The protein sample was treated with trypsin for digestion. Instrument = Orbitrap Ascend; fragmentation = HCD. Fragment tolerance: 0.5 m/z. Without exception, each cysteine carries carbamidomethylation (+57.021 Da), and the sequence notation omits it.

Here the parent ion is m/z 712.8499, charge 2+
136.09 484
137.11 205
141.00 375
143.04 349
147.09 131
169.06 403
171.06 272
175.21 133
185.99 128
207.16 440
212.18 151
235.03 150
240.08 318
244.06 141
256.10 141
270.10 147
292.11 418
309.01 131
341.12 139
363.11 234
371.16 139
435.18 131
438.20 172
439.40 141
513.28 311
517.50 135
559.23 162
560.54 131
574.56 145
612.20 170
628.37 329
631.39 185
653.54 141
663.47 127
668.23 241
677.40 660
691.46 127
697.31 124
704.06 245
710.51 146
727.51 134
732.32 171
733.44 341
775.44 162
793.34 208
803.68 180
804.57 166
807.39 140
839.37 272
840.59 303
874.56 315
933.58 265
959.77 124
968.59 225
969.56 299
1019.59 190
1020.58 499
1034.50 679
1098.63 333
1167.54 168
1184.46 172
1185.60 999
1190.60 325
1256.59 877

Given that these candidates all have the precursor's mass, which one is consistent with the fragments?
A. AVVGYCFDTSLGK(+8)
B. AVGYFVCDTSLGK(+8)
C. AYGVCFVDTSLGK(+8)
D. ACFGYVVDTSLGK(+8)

Option C: AYGVCFVDTSLGK(+8). b and y ions with a match: 8 for A, 7 for B, 12 for C and 5 for D.

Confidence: firm
Labelled peaks: 212.18 y2; 513.28 y5; 628.37 y6; 727.51 y7; 874.56 y8; 1034.50 y9; 1190.60 y11; 677.40 y12++; 235.03 b2; 292.11 b3; 207.16 a2; 363.11 a4; 704.06 p-H2O++; 136.09 imm(Y)